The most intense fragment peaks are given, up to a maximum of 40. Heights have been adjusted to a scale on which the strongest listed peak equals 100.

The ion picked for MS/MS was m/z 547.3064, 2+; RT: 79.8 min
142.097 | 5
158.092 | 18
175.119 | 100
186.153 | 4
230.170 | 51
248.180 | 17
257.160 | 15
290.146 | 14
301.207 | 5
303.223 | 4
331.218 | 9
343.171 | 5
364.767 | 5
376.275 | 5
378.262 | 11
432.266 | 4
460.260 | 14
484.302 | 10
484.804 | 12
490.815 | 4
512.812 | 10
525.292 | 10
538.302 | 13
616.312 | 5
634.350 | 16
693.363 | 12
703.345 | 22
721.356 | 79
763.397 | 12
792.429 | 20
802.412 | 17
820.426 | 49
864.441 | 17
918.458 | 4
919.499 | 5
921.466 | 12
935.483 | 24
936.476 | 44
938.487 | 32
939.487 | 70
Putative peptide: [TMT6plex]-TESSSVVR
Confidence in the match: confident
Chemical formula: C42[13C]4H81N12[15N]O17; Error: +0.4 ppm; Matched intensity: 59%; Cleavages seen: 5 of 7; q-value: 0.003; Order taken from the database: none
Peaks accounted for: 175.119 y1, 721.356 b5, 230.170 intact tag, 820.426 b6, 703.345 b5-H2O, 792.429 a6, 158.092 y1-NH3, 802.412 b6-H2O, 634.350 y6, 257.160 y2-NH3, 460.260 b2, 538.302 prec-H2O 2+, 763.397 y7, 693.363 a5, 331.218 b1, 616.312 b4-H2O, 919.499 b7, 303.223 a1, 432.266 a2

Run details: Sample origin: Homo sapiens. The sample: material: lung tissue; clinical group: never-smoker lung adenocarcinoma without EGFR or ALK alteration; extract: tryptic peptides, high-pH reversed-phase fraction, global proteome; fraction: 17. Proteins were cut into peptides with trypsin. Data were collected with HCD fragmentation on Q Exactive.